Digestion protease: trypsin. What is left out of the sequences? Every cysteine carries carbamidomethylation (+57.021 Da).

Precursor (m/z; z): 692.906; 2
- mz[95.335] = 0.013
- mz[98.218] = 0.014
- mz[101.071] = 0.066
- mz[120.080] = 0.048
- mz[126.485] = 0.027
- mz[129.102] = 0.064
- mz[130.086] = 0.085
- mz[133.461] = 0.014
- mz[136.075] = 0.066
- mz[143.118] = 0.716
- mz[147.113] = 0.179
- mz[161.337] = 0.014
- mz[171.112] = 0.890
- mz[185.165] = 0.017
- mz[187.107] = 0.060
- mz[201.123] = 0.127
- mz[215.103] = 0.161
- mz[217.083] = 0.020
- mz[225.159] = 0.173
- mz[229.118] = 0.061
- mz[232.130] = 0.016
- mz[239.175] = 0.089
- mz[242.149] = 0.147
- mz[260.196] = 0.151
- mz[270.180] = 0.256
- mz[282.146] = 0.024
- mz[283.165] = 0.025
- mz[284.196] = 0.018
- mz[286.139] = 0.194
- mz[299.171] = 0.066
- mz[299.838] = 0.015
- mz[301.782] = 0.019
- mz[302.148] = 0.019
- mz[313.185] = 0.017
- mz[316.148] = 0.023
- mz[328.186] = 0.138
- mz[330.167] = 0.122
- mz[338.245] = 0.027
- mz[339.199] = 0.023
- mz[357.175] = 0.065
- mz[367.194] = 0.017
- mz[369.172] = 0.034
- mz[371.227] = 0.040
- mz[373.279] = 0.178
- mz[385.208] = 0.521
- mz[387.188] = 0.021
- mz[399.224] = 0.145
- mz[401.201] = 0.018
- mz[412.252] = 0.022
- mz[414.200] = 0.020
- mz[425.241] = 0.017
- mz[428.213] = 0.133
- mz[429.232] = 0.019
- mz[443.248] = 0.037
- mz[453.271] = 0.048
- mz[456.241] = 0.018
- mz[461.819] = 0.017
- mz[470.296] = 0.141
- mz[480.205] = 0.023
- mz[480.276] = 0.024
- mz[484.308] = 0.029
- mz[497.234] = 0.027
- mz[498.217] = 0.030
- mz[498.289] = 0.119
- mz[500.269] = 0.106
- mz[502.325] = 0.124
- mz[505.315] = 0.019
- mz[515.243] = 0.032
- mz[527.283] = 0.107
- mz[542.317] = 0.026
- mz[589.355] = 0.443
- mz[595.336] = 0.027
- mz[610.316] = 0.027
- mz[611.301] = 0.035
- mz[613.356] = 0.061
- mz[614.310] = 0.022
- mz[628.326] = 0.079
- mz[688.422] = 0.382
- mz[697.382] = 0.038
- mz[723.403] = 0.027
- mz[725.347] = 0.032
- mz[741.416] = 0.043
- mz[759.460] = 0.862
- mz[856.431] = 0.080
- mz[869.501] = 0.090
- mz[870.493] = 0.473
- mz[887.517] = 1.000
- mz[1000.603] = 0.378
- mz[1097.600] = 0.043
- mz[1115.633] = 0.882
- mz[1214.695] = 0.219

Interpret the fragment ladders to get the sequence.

A precursor at m/z 692.906 with charge 2+ means a neutral mass of 1383.797 Da.

y series, C-terminal end first, starting from the mass of water plus a proton (19.018):
y1 147.113: +128.095 = K
y2 260.196: +113.083 = L/I
y3 373.279: +113.083 = L/I
y4 502.325: +129.046 = E
y5 589.355: +87.030 = S
y6 688.422: +99.067 = V
y7 759.460: +71.038 = A
y8 887.517: +128.057 = Q
y9 1000.603: +113.086 = L/I
y10 1115.633: +115.030 = D
y11 1214.695: +99.062 = V
Between the last y ion and the whole peptide (MH+): 170.11 = a gap that could be A + V, or G + L/I

b series, read from the N-terminus, starting from a proton (1.007):
b2 171.112: +170.105 = a gap that could be A + V, or G + L/I
b3 270.180: +99.068 = V
b4 385.208: +115.028 = D
b5 498.289: +113.081 = L/I
b7 697.382: +199.093 = a gap that could be A + Q

These singly charged ions give only part of the sequence: [gap 170.105]VDLQAVSELLK. Read L as L or I.

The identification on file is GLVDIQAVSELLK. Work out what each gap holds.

- GL: calculated 170.106, observed 170.105
The whole peptide comes to 1383.797 Da, against 1383.797 measured.

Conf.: 99%
Peak assignments:
* 101.071 = imm. Q
* 129.102 = y_1-H2O+
* 130.086 = y_1-NH3+
* 143.118 = a_2+
* 147.113 = y_1+
* 171.112 = b_2+
* 187.107 = int. VS
* 201.123 = int. DI-CO
* 215.103 = int. VD
* 217.083 = int. SE
* 229.118 = int. DI
* 242.149 = int. IQ
* 260.196 = y_2+
* 270.180 = b_3+
* 299.171 = int. QAV
* 313.185 = int. IQA
* 316.148 = int. VSE
* 328.186 = int. LVD
* 330.167 = int. SEL
* 357.175 = int. DIQ
* 367.194 = b_4-H2O+
* 371.227 = y_7-H2O++
* 373.279 = y_3+
* 385.208 = b_4+
* 387.188 = int. AVSE
* 412.252 = int. IQAV
* 428.213 = int. DIQA
* 429.232 = int. VSEL
* 443.248 = int. SELL
* 456.241 = int. VDIQ
* 470.296 = a_5+
* 480.276 = b_5-H2O+
* 484.308 = y_4-H2O+
* 498.289 = b_5+
* 502.325 = y_4+
* 589.355 = y_5+
* 688.422 = y_6+
* 697.382 = b_7+
* 759.460 = y_7+
* 869.501 = y_8-H2O+
* 870.493 = y_8-NH3+
* 887.517 = y_8+
* 1000.603 = y_9+
* 1115.633 = y_10+
* 1214.695 = y_11+